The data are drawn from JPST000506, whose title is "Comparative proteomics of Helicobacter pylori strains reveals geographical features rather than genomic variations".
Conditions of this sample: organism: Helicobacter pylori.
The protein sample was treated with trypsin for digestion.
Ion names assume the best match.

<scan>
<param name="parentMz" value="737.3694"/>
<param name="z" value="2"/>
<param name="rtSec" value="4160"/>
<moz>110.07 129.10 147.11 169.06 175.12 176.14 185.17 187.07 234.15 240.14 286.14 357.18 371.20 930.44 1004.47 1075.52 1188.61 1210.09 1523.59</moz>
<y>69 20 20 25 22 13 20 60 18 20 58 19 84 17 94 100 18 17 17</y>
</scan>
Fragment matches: 147.11 (y1 +K), 234.15 (y2 +S), 371.20 (y3 +H), 1075.52 (y10), 1188.61 (y11 +I), 187.07 (b2 +EG), 286.14 (b3 +V), 1004.47 (b10), 129.10 (y1-H2O), 169.06 (b2-H2O), 110.07 (imm. H)
Plausible peptides:
1. EGVIASGDQFVHSK (confidence 0.99)
Matched intensity: 80%
Source protein: Aminodeoxyfutalosine nucleosidase (mtnN, O24915)
Position in protein: 145-158
Organism: Helicobacter pylori
Observed mass: 1472.724 Da